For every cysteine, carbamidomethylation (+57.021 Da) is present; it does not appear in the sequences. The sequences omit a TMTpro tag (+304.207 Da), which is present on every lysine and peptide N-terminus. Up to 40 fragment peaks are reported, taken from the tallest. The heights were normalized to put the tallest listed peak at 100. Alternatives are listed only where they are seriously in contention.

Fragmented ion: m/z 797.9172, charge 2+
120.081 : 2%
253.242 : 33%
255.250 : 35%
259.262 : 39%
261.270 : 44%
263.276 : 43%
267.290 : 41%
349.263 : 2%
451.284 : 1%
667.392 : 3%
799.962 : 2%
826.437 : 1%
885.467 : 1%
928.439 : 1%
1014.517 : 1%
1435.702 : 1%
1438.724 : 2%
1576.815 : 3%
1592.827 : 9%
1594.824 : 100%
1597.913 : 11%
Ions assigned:
mz,ion
667.392,y3 +SEK
885.467,y5 +SM
1014.517,y6 +E
928.439,b5
1594.824,prec
120.081,imm(F)
Call: FEESMSEK [90%]
Modified residues: only the fixed ones | Theoretical neutral mass: 1593.8206 Da | Intensity explained: 29% | Backbone bonds with an ion: 3 of 7 | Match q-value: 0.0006

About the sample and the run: Species of origin: Cricetulus griseus. Cell pellets lysed in RIPA, reduced/alkylated, on-bead trypsin digestion (KingFisher), TMTpro 16plex labeling, mixed, high-pH reversed-phase fractionation; nanoLC on Aurora C18 column with timsTOF Pro in DDA-PASEF positive mode. Sample conditions: run type: fraction series; strain: CHO-K1 GS; material: cells; extract: tryptic peptides, high pH reversed-phase fraction; fraction: fraction 2. Digest: trypsin. Which instrument? timsTOF Pro.